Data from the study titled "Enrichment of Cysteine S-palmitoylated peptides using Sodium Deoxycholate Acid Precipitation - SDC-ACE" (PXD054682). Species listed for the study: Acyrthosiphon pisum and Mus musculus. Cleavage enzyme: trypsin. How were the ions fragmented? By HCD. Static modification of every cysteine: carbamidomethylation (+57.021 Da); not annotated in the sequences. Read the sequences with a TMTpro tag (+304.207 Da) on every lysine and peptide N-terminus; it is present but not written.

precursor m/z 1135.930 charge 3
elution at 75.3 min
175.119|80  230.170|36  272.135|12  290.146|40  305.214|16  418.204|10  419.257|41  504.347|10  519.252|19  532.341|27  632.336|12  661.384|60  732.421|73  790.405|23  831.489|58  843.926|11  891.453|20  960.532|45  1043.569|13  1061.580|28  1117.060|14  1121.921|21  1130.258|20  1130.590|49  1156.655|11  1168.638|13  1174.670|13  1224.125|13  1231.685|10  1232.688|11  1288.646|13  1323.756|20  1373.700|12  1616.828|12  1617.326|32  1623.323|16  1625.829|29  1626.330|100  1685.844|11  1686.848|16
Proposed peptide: NLEAVETLGSTSTICSDKTGTLTQN(+0.98)R
Conf.: very likely
Could also be: none
Modifications: deamidation on N25; Molecular formula: C129[13C]14H243N35[15N]4O53S; Calculated mass: 3404.7590 Da; Explained intensity: 70%; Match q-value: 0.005; Order taken from the database: S10-I14, C15-D17, G20-T21
Interpreted peaks:
175.119 y1
290.146 y2
418.204 y3
519.252 y4
632.336 y5
790.405 y7
891.453 y8
1323.756 y9
1685.844 y12
419.257 b1
532.341 b2
661.384 b3
732.421 b4
831.489 b5
960.532 b6
1061.580 b7
1174.670 b8
1231.685 b9
272.135 y2-H2O
1043.569 b7-H2O
1156.655 b8-H2O
504.347 a2
1130.258 prec-NH3 3+
305.214 whole tag
1130.590 prec-NH3 3+ isotope
1232.688 b9 isotope
1686.848 y12 isotope